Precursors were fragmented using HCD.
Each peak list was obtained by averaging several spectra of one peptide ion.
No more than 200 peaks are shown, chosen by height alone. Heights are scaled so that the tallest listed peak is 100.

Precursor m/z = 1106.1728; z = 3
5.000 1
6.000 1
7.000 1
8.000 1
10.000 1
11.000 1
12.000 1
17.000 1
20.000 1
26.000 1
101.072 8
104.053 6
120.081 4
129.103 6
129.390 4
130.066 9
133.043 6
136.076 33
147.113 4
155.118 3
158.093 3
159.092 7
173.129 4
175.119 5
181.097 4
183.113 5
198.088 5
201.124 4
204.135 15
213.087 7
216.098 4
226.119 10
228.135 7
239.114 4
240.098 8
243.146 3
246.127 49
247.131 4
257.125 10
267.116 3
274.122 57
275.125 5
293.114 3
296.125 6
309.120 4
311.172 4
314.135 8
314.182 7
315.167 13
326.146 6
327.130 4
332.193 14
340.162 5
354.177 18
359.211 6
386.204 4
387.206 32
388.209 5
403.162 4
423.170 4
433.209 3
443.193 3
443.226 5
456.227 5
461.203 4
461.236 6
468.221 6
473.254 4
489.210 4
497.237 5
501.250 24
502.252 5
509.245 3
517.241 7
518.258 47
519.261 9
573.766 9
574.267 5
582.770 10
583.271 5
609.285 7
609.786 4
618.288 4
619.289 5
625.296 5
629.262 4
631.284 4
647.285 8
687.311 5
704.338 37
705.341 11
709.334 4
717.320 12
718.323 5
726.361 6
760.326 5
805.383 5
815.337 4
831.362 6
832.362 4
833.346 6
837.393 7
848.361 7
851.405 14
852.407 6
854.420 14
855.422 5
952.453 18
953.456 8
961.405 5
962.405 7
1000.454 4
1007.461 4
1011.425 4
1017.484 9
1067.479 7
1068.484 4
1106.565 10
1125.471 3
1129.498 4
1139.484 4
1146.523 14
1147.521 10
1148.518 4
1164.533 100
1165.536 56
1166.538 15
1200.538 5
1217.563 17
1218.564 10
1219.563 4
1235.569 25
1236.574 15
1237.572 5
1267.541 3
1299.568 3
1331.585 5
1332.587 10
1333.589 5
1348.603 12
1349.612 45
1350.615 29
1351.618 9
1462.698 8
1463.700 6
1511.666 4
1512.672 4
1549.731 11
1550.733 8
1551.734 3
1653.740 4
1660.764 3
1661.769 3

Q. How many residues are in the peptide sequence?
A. Residues: 28.

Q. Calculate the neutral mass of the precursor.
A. 3315.497 Da = 3 × (m/z − 1.00728).

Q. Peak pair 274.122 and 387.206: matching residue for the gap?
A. They sit 113.084 apart, and that matches leucine or isoleucine (L/I) (residue mass 113.084).

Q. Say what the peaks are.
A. y10 (1164.53); b2 (274.12); y10 M+1 (1165.54); a2 (246.13); y5 (518.26); y12 (1349.61); y6 (704.34); imm Y (136.08); b3 (387.21); y12 M+1 (1350.62); y11 (1235.57); b4 (501.25); y8 (952.45); internal-PQQ (354.18); b10 (1217.56); y10 M+2 (1166.54); y11 M+1 (1236.57); y2 (204.14); y3 (332.19); b7 (854.42); y7 (851.41); b9 (1146.52); y3-NH3 (315.17); internal-PQQYEA (717.32); b11 (1348.60); y6 M+1 (705.34); y14 (1549.73); b10 M+1 (1218.56); internal-PQ (226.12); y10^2 (582.77); b9 M+1 (1147.52); internal-QQ (257.13); y12-NH3 (1332.59); y5 M+1 (519.26); y12 M+2 (1351.62); y10-H2O^2 (573.77); b8 (1017.48); y14 M+1 (1550.73); internal-PDT (314.14); y8 M+1 (953.46); imm Q (101.07); y13 (1462.70); internal-PDTFW (647.29); internal-IN (228.14); y11-H2O^2 (609.29); internal-PD (213.09); y9 (1067.48); imm W (159.09); y3-H2O (314.18); b7-NH3 (837.39); internal-PQQY (517.24); b6 (726.36); y4 (461.24); y13 M+1 (1463.70); a3 (359.21); a1 (133.04); imm M (104.05); y8-NH3^2 (468.22); y1-H2O (129.10); y7 M+1 (852.41); internal-PDT-H2O (296.13); y10^2 M+1 (583.27); internal-SI-H2O (183.11); b2 M+1 (275.13); b3 M+1 (388.21); b7 M+1 (855.42); b11-NH3 (1331.59); y12-NH3 M+1 (1333.59); y4-H2O (443.23); b10-NH3 (1200.54); internal-PQQYEA M+1 (718.32); y10-H2O^2 M+1 (574.27); b4 M+1 (502.25); y6-NH3 (687.31); internal-NPQ (340.16); y11 M+2 (1237.57); internal-QS-H2O (198.09); internal-SI-CO (173.13); b12 (1511.67); a4 (473.25); y11-H2O^2 M+1 (609.79); internal-PDTF (461.20); a2 M+1 (247.13); b8-NH3 (1000.45); y9 M+1 (1068.48); b9 M+2 (1148.52); imm F (120.08); y11^2 (618.29); b10 M+2 (1219.56); internal-SINA (386.20); internal-QS (216.10); b9-NH3 (1129.50); b12 M+1 (1512.67); internal-MYQ (423.17); internal-SI (201.12); y1 (147.11); b6-NH3 (709.33); y15-NH3 (1660.76); internal-YE (293.11); y15-NH3 M+1 (1661.77); y14 M+2 (1551.73)

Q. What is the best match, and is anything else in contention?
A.
* C[Carbamidomethyl]LINPQQYEAMYQQSINAPDTFWGEQGK, secure, 99%